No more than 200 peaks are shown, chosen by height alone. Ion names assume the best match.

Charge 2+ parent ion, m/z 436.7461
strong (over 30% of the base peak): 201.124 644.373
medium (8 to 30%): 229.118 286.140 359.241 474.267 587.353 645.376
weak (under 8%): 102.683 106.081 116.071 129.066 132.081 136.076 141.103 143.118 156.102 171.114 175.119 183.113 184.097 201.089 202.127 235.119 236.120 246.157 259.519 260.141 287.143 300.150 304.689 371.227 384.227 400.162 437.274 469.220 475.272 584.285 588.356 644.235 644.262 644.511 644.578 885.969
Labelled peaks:
175.119 → y1 +R
246.157 → y2 +A
359.241 → y3 +I
474.267 → y4 +D
587.353 → y5 +I
644.373 → y6 +G
229.118 → b2 +DL
286.140 → b3 +G
201.124 → a2
143.118 → int(LG-CO)
171.114 → int(LG)
202.127 → a2 M+1
287.143 → b3 M+1
475.272 → y4 M+1
588.356 → y5 M+1
645.376 → y6 M+1
Leading candidate: DLGIDIAR
Est. probability: 0.99
Formula: C37H65N11O13 | Calculated monoisotopic mass: 871.4763 Da | Intensity explained: 83% | Cleavages seen: 6 of 7 | Source protein: Thiolase N-terminal domain-containing protein (RvY_15410-1, A0A1D1VUU0) | Location: 355-362 | Neutral mass: 871.478 Da | Order taken from the database: D1-L2

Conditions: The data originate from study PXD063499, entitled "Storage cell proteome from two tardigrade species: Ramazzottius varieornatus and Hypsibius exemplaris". The study's record names Ramazzottius varieornatus and Hypsibius exemplaris. Experimental condition: material: storage cells; treatment: starved 48 h. Proteins were digested with trypsin. Instrument = Orbitrap Exploris 480; fragmentation = HCD.